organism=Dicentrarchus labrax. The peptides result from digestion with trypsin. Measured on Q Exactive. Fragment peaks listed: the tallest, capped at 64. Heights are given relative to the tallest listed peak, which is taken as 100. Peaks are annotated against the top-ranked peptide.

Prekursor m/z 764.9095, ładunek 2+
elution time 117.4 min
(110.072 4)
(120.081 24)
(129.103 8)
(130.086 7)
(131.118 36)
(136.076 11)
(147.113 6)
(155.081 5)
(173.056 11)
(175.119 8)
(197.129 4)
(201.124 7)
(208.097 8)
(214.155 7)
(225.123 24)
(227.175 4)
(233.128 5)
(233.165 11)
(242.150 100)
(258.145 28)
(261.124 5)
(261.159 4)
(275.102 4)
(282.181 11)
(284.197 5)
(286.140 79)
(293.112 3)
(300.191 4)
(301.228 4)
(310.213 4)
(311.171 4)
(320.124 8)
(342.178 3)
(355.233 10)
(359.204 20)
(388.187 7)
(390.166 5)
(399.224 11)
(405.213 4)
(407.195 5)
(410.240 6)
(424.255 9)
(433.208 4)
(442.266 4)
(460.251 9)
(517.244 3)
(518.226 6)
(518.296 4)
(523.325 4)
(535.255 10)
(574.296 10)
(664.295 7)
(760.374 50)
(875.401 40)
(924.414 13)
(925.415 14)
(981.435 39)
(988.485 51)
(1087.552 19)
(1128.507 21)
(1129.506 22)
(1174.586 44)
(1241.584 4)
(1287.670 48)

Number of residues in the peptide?
13 residues.

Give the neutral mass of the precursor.
The m/z less the proton mass (1.00728), all multiplied by 2, is 1527.804 Da.

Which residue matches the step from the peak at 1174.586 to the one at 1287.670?
The gap amounts to 113.084; the matching residue is leucine or isoleucine (L/I) at residue mass 113.084.

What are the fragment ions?
* 175.119 = y1
* 201.124 = LS internal
* 214.155 = a2
* 225.123 = b2-NH3
* 242.150 = b2
* 282.181 = LSV-H2O internal
* 286.140 = TPS internal
* 300.191 = LSV internal
* 342.178 = y3-NH3
* 355.233 = b3
* 359.204 = y3
* 424.255 = b4-H2O
* 442.266 = b4
* 460.251 = y4
* 523.325 = b5-H2O
* 574.296 = y5
* 760.374 = y6
* 875.401 = y7
* 988.485 = y8
* 1087.552 = y9
* 1174.586 = y10
* 1287.670 = y11

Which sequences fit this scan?
LQLSVLDWNTPSR 99%

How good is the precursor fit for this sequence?
Calculation gives m/z 764.9095, hence an error of -0.1 ppm.

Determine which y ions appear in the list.
y1, y3, y4, y5, y6, y7, y8, y9, y10 and y11.

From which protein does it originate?
Spermidine/spermine N1-acetyltransferase family member 2b (sat2b, A0A8C4D8L0), residues 124 to 136.